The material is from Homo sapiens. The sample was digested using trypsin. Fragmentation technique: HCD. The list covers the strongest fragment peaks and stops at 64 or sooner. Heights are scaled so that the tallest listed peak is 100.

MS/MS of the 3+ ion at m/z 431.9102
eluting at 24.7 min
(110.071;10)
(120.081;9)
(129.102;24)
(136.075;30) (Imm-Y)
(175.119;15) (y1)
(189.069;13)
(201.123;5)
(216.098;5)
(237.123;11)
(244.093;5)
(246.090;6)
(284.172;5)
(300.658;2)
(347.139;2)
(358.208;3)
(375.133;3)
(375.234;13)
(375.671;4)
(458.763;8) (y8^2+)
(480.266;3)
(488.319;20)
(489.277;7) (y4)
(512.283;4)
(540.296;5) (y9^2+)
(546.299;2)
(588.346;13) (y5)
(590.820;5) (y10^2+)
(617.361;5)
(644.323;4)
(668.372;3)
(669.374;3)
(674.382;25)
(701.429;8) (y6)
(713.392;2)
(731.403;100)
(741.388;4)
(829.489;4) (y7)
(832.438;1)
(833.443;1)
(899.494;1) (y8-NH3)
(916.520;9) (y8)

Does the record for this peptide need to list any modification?
No, none.

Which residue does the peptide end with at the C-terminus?
The residue is arginine (R).

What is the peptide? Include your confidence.
ITYSQIVKEGR (confidence 0.99)

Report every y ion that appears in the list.
y1, y4, y5, y6, y7, y8, y9 and y10.

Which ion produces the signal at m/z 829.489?
The peak at m/z 829.489 comes from y7, that is, the last 7 residues (QIVKEGR), charge 1+.

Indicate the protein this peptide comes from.
Rab proteins geranylgeranyltransferase component A 2 (CHML, P26374), residues 217 to 227.

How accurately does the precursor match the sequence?
The theoretical value, m/z 431.9102, yields a relative error of -0.1 ppm.